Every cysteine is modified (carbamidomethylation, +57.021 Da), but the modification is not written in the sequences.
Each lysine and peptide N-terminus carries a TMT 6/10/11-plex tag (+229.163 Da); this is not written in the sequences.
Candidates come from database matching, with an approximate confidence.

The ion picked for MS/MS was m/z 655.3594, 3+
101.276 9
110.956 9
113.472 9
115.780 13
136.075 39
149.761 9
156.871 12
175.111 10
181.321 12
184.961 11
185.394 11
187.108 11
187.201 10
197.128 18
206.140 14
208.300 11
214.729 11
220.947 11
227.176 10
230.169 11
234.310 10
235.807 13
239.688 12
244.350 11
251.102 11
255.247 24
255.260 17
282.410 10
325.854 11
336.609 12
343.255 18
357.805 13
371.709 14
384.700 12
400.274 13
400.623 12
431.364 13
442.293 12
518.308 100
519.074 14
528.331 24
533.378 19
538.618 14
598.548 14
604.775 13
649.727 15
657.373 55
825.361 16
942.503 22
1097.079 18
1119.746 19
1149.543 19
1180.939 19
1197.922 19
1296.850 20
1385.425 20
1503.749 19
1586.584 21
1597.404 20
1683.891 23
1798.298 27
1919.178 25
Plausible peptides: {"IGQEVADYLLDPVFR": 0.90}
Modifications: only the fixed ones
Chemical formula: C88[13C]4H143N20[15N]O26
Calculated monoisotopic mass: 1963.0618 Da
Error: -2.7 ppm
Matched intensity: 27%
Backbone bonds with an ion: 6 of 14
Source protein: Protoporphyrinogen oxidase (MGAL_10B002553, A0A8B6GG85)
Taxon: Mytilus galloprovincialis
Precursor neutral mass: 1963.056 Da
Order not shown by the fragments: V5-D7, Y8-D11, P12-R15
Explained peaks: {"y4+": 518.308, "b1+": 343.255, "b2+": 400.274, "b3+": 528.331, "b4+": 657.373, "b7+": 942.503, "immonium Y": 136.075, "cleaved tag": 230.169}

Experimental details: The sample was prepared from Mytilus galloprovincialis. The peptides result from digestion with trypsin. These spectra were measured on LTQ Orbitrap Elite.